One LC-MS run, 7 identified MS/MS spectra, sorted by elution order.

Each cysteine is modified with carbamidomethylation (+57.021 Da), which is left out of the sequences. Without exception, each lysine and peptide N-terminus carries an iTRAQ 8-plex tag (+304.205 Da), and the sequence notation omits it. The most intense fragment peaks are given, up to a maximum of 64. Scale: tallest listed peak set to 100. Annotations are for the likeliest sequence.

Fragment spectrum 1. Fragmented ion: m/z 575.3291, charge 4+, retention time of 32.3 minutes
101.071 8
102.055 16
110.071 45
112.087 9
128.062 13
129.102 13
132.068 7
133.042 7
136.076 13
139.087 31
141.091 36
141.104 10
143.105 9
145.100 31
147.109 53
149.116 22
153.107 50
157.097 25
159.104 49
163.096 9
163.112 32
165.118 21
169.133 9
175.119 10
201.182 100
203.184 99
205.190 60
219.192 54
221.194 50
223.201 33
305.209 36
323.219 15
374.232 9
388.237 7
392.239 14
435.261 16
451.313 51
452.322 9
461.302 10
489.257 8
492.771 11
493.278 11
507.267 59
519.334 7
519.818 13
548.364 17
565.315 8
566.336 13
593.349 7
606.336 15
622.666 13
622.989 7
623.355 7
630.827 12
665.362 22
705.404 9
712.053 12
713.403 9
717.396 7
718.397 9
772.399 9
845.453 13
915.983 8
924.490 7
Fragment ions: 451.313 is y1; 566.336 is y2; 713.403 is y3; 435.261 is y4^2; 492.771 is y5^2; 630.827 is y7^2; 392.239 is b1; 507.267 is b2; 606.336 is b3; 519.818 is b4^2; 593.349 is b5^2; 924.490 is b10^2; 489.257 is b2-H2O; 915.983 is b10-NH3^2; 102.055 is immonium E; 112.087 is immonium R-NH3; 305.209 is tag ion; 493.278 is y5^2 M+1
Rank 1: SDVKFEDRFDK
P(correct): 90%
Intensity explained: 23%
Order not fixed by the main ion series: none

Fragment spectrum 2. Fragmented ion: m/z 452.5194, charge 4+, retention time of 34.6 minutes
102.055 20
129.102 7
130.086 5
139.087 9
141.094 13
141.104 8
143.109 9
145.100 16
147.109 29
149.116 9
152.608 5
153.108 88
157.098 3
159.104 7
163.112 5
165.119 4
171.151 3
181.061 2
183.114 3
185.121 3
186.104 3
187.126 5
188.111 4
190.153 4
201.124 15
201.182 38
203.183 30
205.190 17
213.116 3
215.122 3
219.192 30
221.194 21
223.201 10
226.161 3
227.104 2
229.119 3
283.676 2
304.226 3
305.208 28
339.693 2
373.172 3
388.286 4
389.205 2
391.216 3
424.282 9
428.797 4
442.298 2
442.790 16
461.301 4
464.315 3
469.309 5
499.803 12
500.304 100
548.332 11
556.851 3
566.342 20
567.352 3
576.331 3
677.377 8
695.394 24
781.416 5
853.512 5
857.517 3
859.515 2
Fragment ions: 226.161 is y1^2; 566.342 is y2; 283.676 is y2^2; 695.394 is y3; 442.790 is b2^2; 500.304 is b3^2; 556.851 is b4^2; 548.332 is y2-H2O; 677.377 is y3-H2O; 424.282 is a1; 102.055 is immonium E; 305.208 is tag ion
Rank 1: FKDLEDK
P(correct): 90%
Intensity explained: 34%
Order not fixed by the main ion series: F1-K2

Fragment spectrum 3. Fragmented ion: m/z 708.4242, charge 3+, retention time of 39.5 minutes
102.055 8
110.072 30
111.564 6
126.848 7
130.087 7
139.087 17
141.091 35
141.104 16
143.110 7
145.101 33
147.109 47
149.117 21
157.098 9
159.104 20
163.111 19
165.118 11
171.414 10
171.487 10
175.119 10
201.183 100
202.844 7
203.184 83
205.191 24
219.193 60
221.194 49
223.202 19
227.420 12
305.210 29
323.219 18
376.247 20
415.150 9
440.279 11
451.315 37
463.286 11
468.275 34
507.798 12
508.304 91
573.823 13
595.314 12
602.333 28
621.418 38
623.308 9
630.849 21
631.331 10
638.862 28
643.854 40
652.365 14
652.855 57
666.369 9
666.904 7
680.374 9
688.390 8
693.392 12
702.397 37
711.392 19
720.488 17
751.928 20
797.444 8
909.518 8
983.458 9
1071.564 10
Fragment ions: 451.315 is y1; 621.418 is y3; 720.488 is y4; 468.275 is b1; 508.304 is b3^2; 573.823 is b4^2; 602.333 is b5^2; 652.855 is b6^2; 702.397 is b7^2; 751.928 is b8^2; 643.854 is b6-H2O^2; 693.392 is b7-H2O^2; 440.279 is a1; 305.210 is tag ion
Rank 1: YKDMGTVVLGK
P(correct): 99%
Intensity explained: 33%
Order not fixed by the main ion series: K2-D3, L9-G10

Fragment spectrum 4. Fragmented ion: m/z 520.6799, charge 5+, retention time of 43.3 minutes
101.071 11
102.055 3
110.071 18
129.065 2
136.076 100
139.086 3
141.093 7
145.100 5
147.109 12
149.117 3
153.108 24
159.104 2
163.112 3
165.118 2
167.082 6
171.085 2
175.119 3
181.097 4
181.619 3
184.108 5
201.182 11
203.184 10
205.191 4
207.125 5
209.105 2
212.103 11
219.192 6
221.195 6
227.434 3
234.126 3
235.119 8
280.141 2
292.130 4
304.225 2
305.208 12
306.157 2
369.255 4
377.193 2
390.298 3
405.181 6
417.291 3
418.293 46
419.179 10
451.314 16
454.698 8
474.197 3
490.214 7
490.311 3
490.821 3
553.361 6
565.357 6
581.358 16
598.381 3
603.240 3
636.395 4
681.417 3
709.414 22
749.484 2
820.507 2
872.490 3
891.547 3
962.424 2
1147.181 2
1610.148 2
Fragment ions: 451.314 is y1; 565.357 is y2; 636.395 is y3; 749.484 is y4; 820.507 is y5; 891.547 is y6; 418.293 is b1; 581.358 is b2; 709.414 is b3; 872.490 is b4; 390.298 is a1; 553.361 is a2; 681.417 is a3; 184.108 is internal PN-CO; 207.125 is internal PH-CO; 212.103 is internal PN; 235.119 is internal PH; 280.141 is internal HAA; 292.130 is internal YQ; 377.193 is internal PHAA; 474.197 is internal PNFD; 603.240 is internal PNFDE; 101.071 is immonium Q; 102.055 is immonium E; 110.071 is immonium H; 136.076 is immonium Y; 305.208 is tag ion
Rank 1: LYQYPNFDEPHAALANK
P(correct): 99%
Intensity explained: 63%
Order not fixed by the main ion series: P5-H11

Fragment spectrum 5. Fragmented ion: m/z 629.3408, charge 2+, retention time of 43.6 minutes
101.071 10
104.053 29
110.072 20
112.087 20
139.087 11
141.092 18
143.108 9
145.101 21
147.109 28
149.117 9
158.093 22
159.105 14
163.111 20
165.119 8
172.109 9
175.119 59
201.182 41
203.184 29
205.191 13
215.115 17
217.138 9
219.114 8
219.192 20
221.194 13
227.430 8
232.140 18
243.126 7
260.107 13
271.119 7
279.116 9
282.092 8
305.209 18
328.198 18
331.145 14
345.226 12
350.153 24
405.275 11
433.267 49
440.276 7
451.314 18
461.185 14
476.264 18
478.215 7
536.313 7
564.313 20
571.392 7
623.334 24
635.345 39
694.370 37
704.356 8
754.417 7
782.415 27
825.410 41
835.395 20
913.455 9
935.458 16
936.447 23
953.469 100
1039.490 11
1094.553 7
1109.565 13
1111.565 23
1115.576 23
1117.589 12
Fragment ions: 175.119 is y1; 232.140 is y2; 345.226 is y3; 476.264 is y4; 623.334 is y5; 694.370 is y6; 825.410 is y7; 433.267 is b1; 564.313 is b2; 635.345 is b3; 782.415 is b4; 913.455 is b5; 158.093 is y1-NH3; 215.115 is y2-NH3; 328.198 is y3-NH3; 405.275 is a1; 536.313 is a2; 754.417 is a4; 350.153 is internal MAF; 101.071 is immonium Q; 104.053 is immonium M; 112.087 is immonium R-NH3
Rank 1: QMAFMLGR
P(correct): 99%
Intensity explained: 43%
Taxon: Capra hircus
Order not fixed by the main ion series: none

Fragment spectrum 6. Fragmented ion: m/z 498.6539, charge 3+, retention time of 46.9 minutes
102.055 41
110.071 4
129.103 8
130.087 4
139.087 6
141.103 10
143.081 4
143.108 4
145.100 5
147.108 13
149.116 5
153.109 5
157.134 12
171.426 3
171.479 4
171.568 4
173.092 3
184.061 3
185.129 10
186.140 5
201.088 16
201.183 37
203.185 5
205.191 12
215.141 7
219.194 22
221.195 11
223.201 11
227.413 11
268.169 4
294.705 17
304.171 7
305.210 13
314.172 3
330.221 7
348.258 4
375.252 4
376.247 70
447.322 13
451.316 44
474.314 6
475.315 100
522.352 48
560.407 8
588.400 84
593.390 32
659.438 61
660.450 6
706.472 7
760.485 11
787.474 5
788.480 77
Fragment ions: 451.316 is y1; 522.352 is y2; 593.390 is y3; 706.472 is y4; 376.247 is b1; 475.315 is b2; 588.400 is b3; 659.438 is b4; 788.480 is b5; 447.322 is a2; 560.407 is a3; 760.485 is a5; 143.081 is internal AA; 157.134 is internal LA-CO; 173.092 is internal AE-CO; 185.129 is internal LA; 201.088 is internal AE; 314.172 is internal LAE; 102.055 is immonium E; 305.210 is tag ion
Rank 1: AVLAELAAK
P(correct): 99%
Intensity explained: 72%
Order not fixed by the main ion series: none

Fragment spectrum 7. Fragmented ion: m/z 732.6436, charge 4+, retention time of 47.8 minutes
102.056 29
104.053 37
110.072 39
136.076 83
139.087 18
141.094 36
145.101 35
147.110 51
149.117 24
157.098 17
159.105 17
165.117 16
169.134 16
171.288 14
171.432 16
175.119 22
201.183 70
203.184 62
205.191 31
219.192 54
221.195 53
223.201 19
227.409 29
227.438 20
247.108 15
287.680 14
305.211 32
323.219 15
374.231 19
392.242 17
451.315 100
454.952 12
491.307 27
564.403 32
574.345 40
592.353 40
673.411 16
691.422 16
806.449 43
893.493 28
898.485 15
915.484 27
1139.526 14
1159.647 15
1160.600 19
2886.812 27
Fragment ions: 451.315 is y1; 564.403 is y2; 392.242 is b1; 491.307 is b2; 592.353 is b3; 691.422 is b4; 806.449 is b5; 893.493 is b6; 1139.526 is b8; 915.484 is b11^2; 574.345 is b3-H2O; 673.411 is b4-H2O; 102.056 is immonium E; 104.053 is immonium M; 136.076 is immonium Y; 305.211 is tag ion
Rank 1: SVTVDSMDEEKIEEYLK
P(correct): 99%
Intensity explained: 42%
Order not fixed by the main ion series: M7-D8, E9-K11, I12-Y15

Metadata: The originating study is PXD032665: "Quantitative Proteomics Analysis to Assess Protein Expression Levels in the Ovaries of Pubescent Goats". Taxonomy: Capra hircus. The sample: strain: Anhui white goat; material: ovary; itraq mix: prepubertal and pubertal ovaries. Proteins were subjected to digestion with trypsin. Instrument: Q Exactive HF.